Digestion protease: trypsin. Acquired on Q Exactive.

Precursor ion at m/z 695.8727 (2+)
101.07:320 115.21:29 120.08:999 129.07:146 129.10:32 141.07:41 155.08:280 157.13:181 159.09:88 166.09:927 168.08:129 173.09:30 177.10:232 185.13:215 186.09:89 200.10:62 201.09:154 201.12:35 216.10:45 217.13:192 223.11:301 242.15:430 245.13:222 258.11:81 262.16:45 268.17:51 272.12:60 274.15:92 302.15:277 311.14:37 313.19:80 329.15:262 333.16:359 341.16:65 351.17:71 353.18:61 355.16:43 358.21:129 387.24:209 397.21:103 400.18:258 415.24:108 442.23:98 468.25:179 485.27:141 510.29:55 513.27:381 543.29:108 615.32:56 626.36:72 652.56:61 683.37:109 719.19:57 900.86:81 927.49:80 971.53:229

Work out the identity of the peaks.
[(101.07, "immonium Q"), (120.08, "immonium F"), (129.07, "internal-AG"), (155.08, "internal-GP"), (157.13, "a2"), (166.09, "y1"), (173.09, "internal-AE-CO"), (185.13, "b2"), (186.09, "internal-QG"), (200.10, "internal-AGA"), (201.09, "internal-AE"), (217.13, "internal-PF-CO"), (223.11, "y2"), (242.15, "b3"), (245.13, "internal-PF"), (258.11, "internal-GAE"), (268.17, "internal-LGP"), (272.12, "internal-AEA"), (302.15, "internal-GPF"), (313.19, "b4"), (329.15, "internal-AGAE"), (333.16, "y3-H2O"), (351.17, "y3"), (358.21, "internal-PFL"), (415.24, "internal-LGPF"), (442.23, "b5"), (485.27, "a6"), (513.27, "b6"), (543.29, "internal-PFLQG"), (626.36, "b7"), (683.37, "b8"), (927.49, "b10")]

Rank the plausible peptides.
IAGAEALGPFLQGF
Posterior probability: 99%
Next best: n/a

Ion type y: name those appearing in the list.
y1, y2 and y3.

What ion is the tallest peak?
The ion immonium F gives the peak at m/z 120.08; it corresponds to the immonium ion of phenylalanine.

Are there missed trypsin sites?
Missed sites: 0.

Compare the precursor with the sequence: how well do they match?
m/z calculated: 695.8719. Resulting error: +1.1 ppm.